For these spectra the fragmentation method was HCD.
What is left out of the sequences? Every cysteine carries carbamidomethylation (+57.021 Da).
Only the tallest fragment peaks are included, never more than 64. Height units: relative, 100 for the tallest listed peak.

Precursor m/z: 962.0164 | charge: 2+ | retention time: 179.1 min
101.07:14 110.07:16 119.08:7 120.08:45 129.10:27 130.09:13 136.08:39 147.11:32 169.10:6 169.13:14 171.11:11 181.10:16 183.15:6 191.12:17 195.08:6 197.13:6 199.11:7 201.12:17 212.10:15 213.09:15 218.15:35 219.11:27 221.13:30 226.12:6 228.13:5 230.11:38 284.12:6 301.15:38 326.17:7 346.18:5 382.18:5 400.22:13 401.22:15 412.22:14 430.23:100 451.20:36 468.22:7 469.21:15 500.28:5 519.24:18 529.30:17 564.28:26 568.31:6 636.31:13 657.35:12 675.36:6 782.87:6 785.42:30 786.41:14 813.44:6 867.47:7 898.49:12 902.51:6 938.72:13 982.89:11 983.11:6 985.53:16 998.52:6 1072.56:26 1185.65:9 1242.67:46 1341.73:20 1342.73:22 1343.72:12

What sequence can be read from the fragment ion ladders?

Precursor m/z 962.0164, charge 2+, neutral mass 1922.018 Da.

y ladder from the C-terminus, baseline water + proton = 19.018:
y1 147.11: +128.09 = K
y2 218.15: +71.04 = A
y4 430.23: +212.08 = possibly D + P (order not shown)
y5 529.30: +99.07 = V
y6 657.35: +128.05 = Q
y ion 785.42: +128.07 = possibly Q, or A + G (order not shown)
y ion 898.49: +113.07 = L/I
y ion 985.53: +87.04 = S
y ion 1072.56: +87.03 = S
y ion 1185.65: +113.09 = L/I
y ion 1242.67: +57.02 = G
y ion 1341.73: +99.06 = V
End of the y ladder to MH+: 581.30 = a gap, left open

b series, read from the N-terminus, starting from a proton (1.007):
b2 219.11: +218.10 = possibly A + F (order not shown)
b3 382.18: +163.07 = Y
b4 469.21: +87.03 = S

Between the cleavages of b 469.21 and y 1341.73, by the precursor mass: 113.09 = L/I

Together the steps give (218.10 Da)YSLVGLSSL(128.07 Da)QV(212.08 Da)AK, with each open stretch written as its mass. L = Leu or Ile.

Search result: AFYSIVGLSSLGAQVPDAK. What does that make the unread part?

218.10 Da is AF, whose residues add up to 218.106.
128.07 Da is GA, whose residues add up to 128.059.
212.08 Da is PD, whose residues add up to 212.080.
Total: 1922.015 Da calculated, 1922.018 Da from the precursor.

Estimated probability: 0.99
Labelled peaks:
ion	m/z
imm Q	101.07
imm F	120.08
y1-H2O	129.10
y1-NH3	130.09
imm Y	136.08
y1	147.11
int(VP-CO)	169.13
int(GL)	171.11
a2	191.12
int(VP)	197.13
y2-NH3	201.12
int(PD)	213.09
y2	218.15
b2	219.11
int(QV)	228.13
int(PDA)	284.12
b3	382.18
y4-H2O	412.22
y4	430.23
b4-H2O	451.20
b4	469.21
y5	529.30
b5-H2O	564.28
y6	657.35
y8	785.42
y9	898.49
y10	985.53
y11	1072.56
y12	1185.65
y13	1242.67
y14	1341.73
y14 13C	1342.73